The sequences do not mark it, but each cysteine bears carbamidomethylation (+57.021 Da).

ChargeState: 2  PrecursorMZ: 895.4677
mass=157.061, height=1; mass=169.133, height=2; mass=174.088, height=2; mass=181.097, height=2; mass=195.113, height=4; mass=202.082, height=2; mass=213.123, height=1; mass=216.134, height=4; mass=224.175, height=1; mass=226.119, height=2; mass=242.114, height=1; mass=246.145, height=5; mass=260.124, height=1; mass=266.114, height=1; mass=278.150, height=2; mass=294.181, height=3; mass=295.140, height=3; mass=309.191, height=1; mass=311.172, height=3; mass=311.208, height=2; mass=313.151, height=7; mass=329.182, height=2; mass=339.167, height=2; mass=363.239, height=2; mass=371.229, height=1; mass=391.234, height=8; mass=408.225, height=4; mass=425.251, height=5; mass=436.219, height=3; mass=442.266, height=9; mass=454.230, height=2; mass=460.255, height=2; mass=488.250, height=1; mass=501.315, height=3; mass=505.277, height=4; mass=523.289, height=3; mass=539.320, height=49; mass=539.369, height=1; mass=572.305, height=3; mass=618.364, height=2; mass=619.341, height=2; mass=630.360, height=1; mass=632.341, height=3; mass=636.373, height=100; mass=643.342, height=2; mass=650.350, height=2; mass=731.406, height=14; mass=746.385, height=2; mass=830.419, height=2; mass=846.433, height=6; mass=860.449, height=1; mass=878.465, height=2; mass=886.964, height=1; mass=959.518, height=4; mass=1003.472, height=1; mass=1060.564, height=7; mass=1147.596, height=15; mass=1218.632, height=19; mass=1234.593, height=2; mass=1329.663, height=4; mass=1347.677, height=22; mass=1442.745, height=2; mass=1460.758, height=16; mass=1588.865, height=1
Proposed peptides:
- NSKLEASTIDTERVNL: 0.99
Modified residues: none
Precursor error: -0.5 ppm
Share of listed intensity explained: 40%
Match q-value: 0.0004
Measured neutral mass: 1788.921 Da
Cleavage: one end was not made by the enzyme
Stretches of unproven order: N1-S2, R13-V14, N15-L16
Interpreted peaks: 1347.677: y12, 1218.632: y11, 1460.758: y13, 1147.596: y10, 731.406: y6, 442.266: internal KLEA, 1060.564: y9, 313.151: b3-17, 846.433: y7, 425.251: b4-18, 246.145: y2, 959.518: y8, 1329.663: y12-18, 501.315: y4, 572.305: b5, 202.082: b2, 174.088: a2, 643.342: b6, 1442.745: y13-18, 630.360: y5, 242.114: internal AST-18, 371.229: internal KLE, 1588.865: y14, 886.964: parent-17(2+), 260.124: internal AST

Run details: The biological material was derived from Caenorhabditis elegans. Sample details: strain: syp-4::ha(ie29); gfp::cosa-1(meIs8); genotype: HA-tagged SYP-4, GFP-tagged COSA-1; material: meiotic nuclei from germline; time: young adult (48 hours after L1); medium: peptone-enriched nematode growth medium with E. coli OP50; treatment: bait: anti-HA antibody (SYP-4::HA); extract: anti-HA immunoprecipitation, in-gel digestion. Protease used: chymotrypsin.